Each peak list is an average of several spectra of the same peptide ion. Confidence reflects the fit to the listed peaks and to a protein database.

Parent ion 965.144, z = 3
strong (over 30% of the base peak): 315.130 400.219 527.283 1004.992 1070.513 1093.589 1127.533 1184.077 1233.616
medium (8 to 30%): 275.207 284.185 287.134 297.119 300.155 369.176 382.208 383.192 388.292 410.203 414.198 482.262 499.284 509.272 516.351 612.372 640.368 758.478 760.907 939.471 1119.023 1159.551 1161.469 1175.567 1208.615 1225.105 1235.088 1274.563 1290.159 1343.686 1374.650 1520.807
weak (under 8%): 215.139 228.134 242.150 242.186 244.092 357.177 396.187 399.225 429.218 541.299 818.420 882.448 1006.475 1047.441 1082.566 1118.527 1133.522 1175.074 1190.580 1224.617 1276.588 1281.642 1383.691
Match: GAGEIVLNMMNQDGVRN(+0.98)GYDLEQLKK
Probability correct: 99%
Other candidates: none
Mods: deamidation on N17
Elemental formula: C122H201N35O42S2
Calculated monoisotopic mass: 2892.4110 Da
Share of listed intensity explained: 76%
Cleavages seen: 16 of 25
Source protein: Imidazole glycerol phosphate synthase subunit HisF (hisF, P60664)
Residues: 170-195
Labelled peaks: [(228.13, "internal LN"), (242.15, "internal QL"), (242.19, "internal LK"), (244.09, "internal QD"), (275.21, "y2"), (287.13, "a4"), (297.12, "b4-H2O"), (300.16, "internal GEI"), (315.13, "b4"), (388.29, "y3"), (399.23, "internal GEIV"), (410.20, "b5-H2O"), (499.28, "a6"), (509.27, "b6-H2O"), (516.35, "y4"), (527.28, "b6"), (612.37, "a7"), (640.37, "b7"), (758.48, "y6"), (760.91, "y13++"), (818.42, "y14++"), (882.45, "y15++"), (939.47, "y16++"), (1004.99, "y17++"), (1070.51, "y18++"), (1093.59, "y9"), (1118.53, "y19-H2O++"), (1119.02, "y19-NH3++"), (1127.53, "y19++"), (1175.07, "y20-H2O++"), (1175.57, "y20-NH3++"), (1184.08, "y20++"), (1208.62, "y10"), (1225.11, "y21-NH3++"), (1233.62, "y21++"), (1281.64, "y22-NH3++"), (1290.16, "y22++"), (1520.81, "y13")]

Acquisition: Sample from Escherichia coli. Fragmentation | HCD.